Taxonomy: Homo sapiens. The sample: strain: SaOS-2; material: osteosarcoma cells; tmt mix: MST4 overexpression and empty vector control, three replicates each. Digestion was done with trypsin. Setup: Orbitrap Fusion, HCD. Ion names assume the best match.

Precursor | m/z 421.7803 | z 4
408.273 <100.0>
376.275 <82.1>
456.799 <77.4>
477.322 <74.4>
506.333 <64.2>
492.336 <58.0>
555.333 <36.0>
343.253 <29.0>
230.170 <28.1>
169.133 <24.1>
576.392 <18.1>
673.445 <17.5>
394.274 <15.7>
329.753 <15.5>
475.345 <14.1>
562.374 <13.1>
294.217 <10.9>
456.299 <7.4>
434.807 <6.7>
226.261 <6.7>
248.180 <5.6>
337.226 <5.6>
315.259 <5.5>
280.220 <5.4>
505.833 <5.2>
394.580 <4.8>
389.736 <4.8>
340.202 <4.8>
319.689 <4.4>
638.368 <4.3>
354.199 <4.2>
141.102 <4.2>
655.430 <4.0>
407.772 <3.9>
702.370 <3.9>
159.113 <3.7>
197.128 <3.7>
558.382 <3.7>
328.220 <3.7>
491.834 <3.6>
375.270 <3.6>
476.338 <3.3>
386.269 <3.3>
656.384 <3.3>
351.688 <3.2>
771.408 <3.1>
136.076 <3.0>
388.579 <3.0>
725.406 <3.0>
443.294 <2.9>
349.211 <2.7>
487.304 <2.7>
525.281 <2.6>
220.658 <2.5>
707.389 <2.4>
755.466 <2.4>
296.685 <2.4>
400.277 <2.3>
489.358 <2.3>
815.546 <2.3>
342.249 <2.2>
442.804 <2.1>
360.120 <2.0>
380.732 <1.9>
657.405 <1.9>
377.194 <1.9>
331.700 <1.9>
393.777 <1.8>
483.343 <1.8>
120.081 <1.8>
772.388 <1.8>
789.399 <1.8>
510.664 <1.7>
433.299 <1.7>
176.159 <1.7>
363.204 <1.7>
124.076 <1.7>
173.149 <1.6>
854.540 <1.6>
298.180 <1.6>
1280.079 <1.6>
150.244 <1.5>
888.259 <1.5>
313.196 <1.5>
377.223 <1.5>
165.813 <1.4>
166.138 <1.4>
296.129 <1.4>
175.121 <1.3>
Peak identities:
y1 +K(+229.16): 376.275
y2 +T: 477.322
y3 +V: 576.392
y4 +P: 673.445
y4^2: 337.226
b1^2 +(+229.16)-K(+229.16): 294.217
b3^2 +VE: 408.273
b4^2 +P: 456.799
b5^2 +V: 506.333
y3-18: 558.382
y4-18: 655.430
y4-18^2: 328.220
internal-PV-28: 169.133
internal-PV: 197.128
cleaved tag: 230.170
Plausible peptides:
1) (+229.16)-K(+229.16)VEPVPVTK(+229.16), confident
Mods: a TMT 6/10/11-plex tag on the N-terminus, a TMT 6/10/11-plex tag on K1 and a TMT 6/10/11-plex tag on K9; Mass error: +1.0 ppm; Protein: Kinectin (KTN1, Q86UP2); Precursor neutral mass: 1683.092 Da; Order not fixed by the main ion series: V2-E3